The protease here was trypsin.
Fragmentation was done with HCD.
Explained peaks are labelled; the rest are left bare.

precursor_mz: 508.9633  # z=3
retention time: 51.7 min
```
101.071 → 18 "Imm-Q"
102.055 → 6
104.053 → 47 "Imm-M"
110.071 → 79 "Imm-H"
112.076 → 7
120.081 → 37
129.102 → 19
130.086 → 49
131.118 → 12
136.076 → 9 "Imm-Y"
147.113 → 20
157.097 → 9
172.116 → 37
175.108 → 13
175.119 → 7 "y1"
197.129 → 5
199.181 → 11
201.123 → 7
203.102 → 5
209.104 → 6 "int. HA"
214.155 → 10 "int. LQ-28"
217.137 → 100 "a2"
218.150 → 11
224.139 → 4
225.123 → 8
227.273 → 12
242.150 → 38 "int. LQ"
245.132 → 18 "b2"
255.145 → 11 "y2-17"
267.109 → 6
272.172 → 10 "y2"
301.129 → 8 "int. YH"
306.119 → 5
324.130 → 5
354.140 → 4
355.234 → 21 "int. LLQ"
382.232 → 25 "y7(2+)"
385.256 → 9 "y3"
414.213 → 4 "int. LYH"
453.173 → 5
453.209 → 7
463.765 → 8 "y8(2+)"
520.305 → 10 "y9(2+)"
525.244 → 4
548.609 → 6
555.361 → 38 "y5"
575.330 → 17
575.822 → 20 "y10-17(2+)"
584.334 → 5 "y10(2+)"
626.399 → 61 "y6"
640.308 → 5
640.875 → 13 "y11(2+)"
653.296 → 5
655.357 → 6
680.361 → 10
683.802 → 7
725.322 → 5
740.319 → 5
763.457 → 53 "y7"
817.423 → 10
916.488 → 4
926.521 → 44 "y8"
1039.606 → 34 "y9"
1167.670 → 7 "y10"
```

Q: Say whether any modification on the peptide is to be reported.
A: The answer is no.

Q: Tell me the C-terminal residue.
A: R, arginine.

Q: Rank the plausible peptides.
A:
  MLLQLYHAGILPR (prob. 99%)

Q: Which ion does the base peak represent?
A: The signal at m/z 217.137 is annotated a2: the first 2 residues (ML), charge 1+, minus CO.